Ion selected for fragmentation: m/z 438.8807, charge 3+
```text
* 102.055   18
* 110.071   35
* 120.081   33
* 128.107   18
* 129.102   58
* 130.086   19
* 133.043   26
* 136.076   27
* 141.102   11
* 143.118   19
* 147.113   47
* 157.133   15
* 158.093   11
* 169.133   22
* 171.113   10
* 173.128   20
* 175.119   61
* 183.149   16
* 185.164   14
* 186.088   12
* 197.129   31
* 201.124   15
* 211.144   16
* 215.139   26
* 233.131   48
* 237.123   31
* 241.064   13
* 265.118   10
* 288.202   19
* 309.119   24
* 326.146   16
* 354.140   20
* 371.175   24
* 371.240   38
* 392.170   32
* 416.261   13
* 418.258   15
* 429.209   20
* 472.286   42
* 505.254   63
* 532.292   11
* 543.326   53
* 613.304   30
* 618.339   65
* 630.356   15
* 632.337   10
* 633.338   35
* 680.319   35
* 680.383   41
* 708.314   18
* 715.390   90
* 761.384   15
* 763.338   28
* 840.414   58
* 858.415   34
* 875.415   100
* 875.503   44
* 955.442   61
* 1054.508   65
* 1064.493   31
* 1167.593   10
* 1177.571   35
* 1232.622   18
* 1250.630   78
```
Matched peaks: {"175.119": "y1 +R", "371.240": "y3 +PV", "472.286": "y4 +T", "543.326": "y5 +A", "680.383": "y6 +H", "840.414": "y7 +C[Carbamidomethyl]", "955.442": "y8 +D", "1054.508": "y9 +V", "1167.593": "y10 +I", "158.093": "y1-NH3", "197.129": "b2-CH4SO", "708.314": "b6-CH4SO", "233.131": "a2", "110.071": "imm(H)", "133.043": "imm(C(cam))"}
First choice: M[Oxidation]IVDC[Carbamidomethyl]HATPVR
Estimated probability: 99%
Modifications: oxidation on M1 and carbamidomethylation on C5; Calculated monoisotopic mass: 1313.6220 Da; Precursor mass error: -1.3 ppm; Matched intensity: 30%; Bond coverage: 9 of 10; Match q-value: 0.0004; Observed mass: 1313.620 Da

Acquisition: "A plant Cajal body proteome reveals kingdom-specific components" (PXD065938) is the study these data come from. The biological source of the sample is Nicotiana benthamiana. Sample details: material: leaf nuclear fractions and isolated Cajal bodies; extract: fluorescence-activated sorted nuclei and particles, crosslink reversed; method: label-free, Orbitrap Exploris 480, top20 HCD; pooled peak list. Digestion of the proteins employed trypsin. Fragments with a clear isotope pattern were recalculated as singly charged ions.